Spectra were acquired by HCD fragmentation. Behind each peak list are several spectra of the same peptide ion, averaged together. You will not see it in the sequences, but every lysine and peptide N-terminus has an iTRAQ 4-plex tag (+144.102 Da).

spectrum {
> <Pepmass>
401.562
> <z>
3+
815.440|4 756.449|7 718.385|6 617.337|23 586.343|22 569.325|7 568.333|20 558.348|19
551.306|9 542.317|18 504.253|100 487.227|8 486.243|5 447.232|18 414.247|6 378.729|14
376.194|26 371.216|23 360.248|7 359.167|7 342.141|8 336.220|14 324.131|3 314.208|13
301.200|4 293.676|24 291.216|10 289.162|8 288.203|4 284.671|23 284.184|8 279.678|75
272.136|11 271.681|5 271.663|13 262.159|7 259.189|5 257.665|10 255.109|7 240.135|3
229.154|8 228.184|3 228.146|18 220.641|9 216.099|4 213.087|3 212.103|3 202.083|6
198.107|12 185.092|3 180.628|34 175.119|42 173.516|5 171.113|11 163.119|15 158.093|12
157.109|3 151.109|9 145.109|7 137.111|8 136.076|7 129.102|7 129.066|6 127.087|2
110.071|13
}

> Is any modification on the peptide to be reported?
No.

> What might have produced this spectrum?
RSPTLGASNR, probability 0.99

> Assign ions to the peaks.
175.119 -> y1, 289.162 -> y2, 376.194 -> y3, 447.232 -> y4, 504.253 -> y5, 617.337 -> y6, 718.385 -> y7, 240.135 -> y7³⁺, 815.440 -> y8, 151.109 -> b1²⁺, 586.343 -> b4, 293.676 -> b4²⁺, 756.449 -> b6, 378.729 -> b6²⁺, 414.247 -> b7²⁺, 157.109 -> y1-H2O, 158.093 -> y1-NH3, 272.136 -> y2-NH3, 359.167 -> y3-NH3, 486.243 -> y5-H2O, 487.227 -> y5-NH3, 371.216 -> b2-NH3, 568.333 -> b4-H2O, 284.671 -> b4-H2O²⁺, 360.248 -> a2, 558.348 -> a4, 129.066 -> int(GA), 171.113 -> int(LG), 185.092 -> int(SP), 202.083 -> int(SN), 216.099 -> int(GAS), 145.109 -> intact tag